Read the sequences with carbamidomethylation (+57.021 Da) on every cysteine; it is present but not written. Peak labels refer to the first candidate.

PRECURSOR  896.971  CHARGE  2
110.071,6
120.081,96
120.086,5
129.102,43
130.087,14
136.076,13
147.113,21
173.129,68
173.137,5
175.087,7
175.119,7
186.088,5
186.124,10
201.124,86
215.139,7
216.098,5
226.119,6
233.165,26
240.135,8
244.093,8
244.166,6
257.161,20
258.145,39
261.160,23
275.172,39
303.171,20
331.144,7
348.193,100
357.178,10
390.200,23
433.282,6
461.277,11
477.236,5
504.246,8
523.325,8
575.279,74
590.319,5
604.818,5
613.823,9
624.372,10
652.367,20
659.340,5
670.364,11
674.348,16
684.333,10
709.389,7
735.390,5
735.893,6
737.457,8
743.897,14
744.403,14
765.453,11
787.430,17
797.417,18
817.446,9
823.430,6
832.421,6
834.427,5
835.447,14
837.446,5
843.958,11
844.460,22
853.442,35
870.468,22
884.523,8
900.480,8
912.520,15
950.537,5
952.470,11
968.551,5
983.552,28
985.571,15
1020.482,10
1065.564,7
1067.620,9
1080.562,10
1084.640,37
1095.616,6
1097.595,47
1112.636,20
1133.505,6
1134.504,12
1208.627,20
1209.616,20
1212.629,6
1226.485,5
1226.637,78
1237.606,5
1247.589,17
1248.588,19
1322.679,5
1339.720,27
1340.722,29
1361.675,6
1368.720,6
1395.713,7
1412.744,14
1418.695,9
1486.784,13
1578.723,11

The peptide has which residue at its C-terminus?
The residue is lysine (K).

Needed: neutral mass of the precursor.
The calculation (m/z − 1.00728) × 2 returns 1791.927 Da.

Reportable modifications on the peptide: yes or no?
Yes. Modification entry: acetylation on the N-terminus and oxidation on M8.

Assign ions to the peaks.
- 147.113: y1
- 275.172: y2
- 575.279: y5
- 674.348: y6
- 787.430: y7
- 390.200: b3
- 129.102: y1-H2O
- 130.087: y1-NH3
- 257.161: y2-H2O
- 258.145: y2-NH3
- 870.468: y8-CH4SO
- 983.552: y9-CH4SO
- 1097.595: y10-CH4SO
- 1226.637: y11-CH4SO
- 1339.720: y12-CH4SO
- 1486.784: y13-CH4SO
- 823.430: y14-H2O++
- 215.139: a2
- 357.178: int IEN
- 504.246: int FIEN
- 120.081: imm F
- 1340.722: y12-CH4SO iso1

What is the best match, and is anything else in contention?
[Acetyl]-SLFIENIM[Oxidation]IVGQDQK (confidence 90%)